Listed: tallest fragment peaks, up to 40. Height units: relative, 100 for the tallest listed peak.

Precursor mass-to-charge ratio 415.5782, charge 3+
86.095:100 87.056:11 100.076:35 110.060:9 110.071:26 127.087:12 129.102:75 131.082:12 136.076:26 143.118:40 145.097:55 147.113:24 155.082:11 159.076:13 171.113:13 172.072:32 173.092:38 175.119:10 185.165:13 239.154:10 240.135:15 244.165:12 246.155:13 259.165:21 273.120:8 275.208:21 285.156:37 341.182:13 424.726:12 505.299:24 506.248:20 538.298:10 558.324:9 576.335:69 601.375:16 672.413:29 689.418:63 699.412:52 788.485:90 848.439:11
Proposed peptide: ATNGIVLATEKK (99%)
Precursor mass error: -0.7 ppm; Explained intensity: 66%; Bonds covered: 7 of 11; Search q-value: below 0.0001; From protein: Proteasome subunit alpha type (SMACR_06755, A0A8S8ZT95); Species: Sordaria macrospora; Neutral mass: 1243.713 Da; Stretches of unproven order: A1-T2, N3-I5, T9-E10
Ions assigned: y1 (147.113), y2 (275.208), y4 (505.299), y5 (576.335), y6 (689.418), y7 (788.485), b2 (173.092), y1-H2O (129.102), y5-H2O (558.324), b2-H2O (155.082), b6-H2O (538.298), a2 (145.097), internal GI-CO (143.118), internal GI (171.113), internal NG (172.072), internal TNG (273.120), internal NGI (285.156), L/I immonium (86.095), N immonium (87.056)

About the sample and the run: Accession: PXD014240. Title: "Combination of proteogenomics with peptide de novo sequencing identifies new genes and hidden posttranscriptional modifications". Origin (species): Sordaria macrospora. Recorded for this sample: strain: R19027 (wild type); genotype: wild type; genome: PRJNA391581; material: mycelium; time: 7 days; medium: BMM liquid medium; method: trypsin digestion, pH 8. The protein sample was treated with trypsin for digestion.